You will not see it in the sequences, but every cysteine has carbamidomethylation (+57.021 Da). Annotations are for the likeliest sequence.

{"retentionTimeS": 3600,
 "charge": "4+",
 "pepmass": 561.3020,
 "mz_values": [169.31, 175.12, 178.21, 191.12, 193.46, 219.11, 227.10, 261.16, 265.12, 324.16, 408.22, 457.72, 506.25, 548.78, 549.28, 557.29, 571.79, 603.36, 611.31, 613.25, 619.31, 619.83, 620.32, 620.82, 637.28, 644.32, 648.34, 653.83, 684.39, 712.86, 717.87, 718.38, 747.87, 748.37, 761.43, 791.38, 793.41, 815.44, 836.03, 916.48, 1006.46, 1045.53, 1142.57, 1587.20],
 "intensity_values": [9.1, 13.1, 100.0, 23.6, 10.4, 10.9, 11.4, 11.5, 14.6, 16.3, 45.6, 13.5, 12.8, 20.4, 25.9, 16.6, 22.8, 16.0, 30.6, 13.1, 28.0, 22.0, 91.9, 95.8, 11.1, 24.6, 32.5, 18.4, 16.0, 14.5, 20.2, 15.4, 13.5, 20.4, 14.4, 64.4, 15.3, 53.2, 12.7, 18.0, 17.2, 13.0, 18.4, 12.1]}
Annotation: 175.12 [y1], 603.36 [y4], 718.38 [y5], 815.44 [y6], 408.22 [y6++], 916.48 [y7], 1045.53 [y8], 1142.57 [y9], 571.79 [y9++], 620.32 [y10++], 219.11 [b2], 611.31 [y10-H2O++], 191.12 [a2], 324.16 [int PPE], 637.28 [int PPETPD], 620.82 [y10++ M+1]
Peptide call: FASASIK[GG]IAPPETPDSK[GG]VR, moderate, 80%
Precursor neutral mass: 2241.179 Da

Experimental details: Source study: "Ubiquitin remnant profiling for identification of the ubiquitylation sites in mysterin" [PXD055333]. This sample is of Homo sapiens origin. Conditions of this sample: strain: HEK293T; material: cells; extract: K-ε-GG ubiquitin remnant peptide enrichment. Proteins were digested with trypsin. MS/MS on Orbitrap Fusion Lumos, fragmentation by HCD.